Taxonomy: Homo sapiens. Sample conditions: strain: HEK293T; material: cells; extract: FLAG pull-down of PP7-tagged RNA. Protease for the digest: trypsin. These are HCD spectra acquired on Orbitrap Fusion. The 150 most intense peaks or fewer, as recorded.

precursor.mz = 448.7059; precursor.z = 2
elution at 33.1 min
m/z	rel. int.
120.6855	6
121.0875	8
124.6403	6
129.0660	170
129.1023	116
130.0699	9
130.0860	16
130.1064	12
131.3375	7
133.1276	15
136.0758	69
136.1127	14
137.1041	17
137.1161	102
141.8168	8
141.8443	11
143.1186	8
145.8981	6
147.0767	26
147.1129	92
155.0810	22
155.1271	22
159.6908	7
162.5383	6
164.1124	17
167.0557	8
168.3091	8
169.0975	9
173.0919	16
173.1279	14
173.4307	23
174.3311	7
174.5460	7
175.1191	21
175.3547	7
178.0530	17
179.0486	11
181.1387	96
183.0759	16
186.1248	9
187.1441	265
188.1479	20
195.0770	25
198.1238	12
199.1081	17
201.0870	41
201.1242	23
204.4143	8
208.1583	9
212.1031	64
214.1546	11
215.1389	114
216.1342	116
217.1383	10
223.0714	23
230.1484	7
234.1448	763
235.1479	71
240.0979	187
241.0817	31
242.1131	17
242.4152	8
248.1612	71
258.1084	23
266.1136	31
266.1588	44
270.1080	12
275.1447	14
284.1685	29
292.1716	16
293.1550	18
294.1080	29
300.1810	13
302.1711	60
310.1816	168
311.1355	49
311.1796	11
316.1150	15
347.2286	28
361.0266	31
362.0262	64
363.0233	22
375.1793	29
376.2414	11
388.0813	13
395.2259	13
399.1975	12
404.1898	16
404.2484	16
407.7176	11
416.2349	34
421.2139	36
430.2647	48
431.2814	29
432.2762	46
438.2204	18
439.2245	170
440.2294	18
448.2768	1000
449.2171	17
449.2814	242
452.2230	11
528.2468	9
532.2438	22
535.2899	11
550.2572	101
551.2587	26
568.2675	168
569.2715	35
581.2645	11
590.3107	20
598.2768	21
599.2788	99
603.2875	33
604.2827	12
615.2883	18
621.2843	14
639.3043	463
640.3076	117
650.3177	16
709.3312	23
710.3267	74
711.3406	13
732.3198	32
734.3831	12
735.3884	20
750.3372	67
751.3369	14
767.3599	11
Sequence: EQAEEER(+6.02)
Confidence in the match: confident, 99%
Modifications: a heavy SILAC label on R7 | Calculated mass: 895.3979 Da | Error: -0.7 ppm | Backbone bonds with an ion: 6 of 6 | Protein's organism: Homo sapiens | Neutral mass: 895.397 Da
Fragment ions:
164.1124	y1-NH3
181.1387	y1
240.0979	b2-H2O
241.0817	b2-NH3
258.1084	b2
292.1716	y2-H2O
293.1550	y2-NH3
310.1816	y2
311.1355	b3-H2O
375.1793	y6-H2O²⁺
421.2139	y3-H2O
439.2245	y3
440.2294	y3 isotope
550.2572	y4-H2O
551.2587	y4-H2O isotope
568.2675	y4
569.2715	y4 isotope
639.3043	y5
640.3076	y5 isotope
750.3372	y6-NH3
751.3369	y6-NH3 isotope
767.3599	y6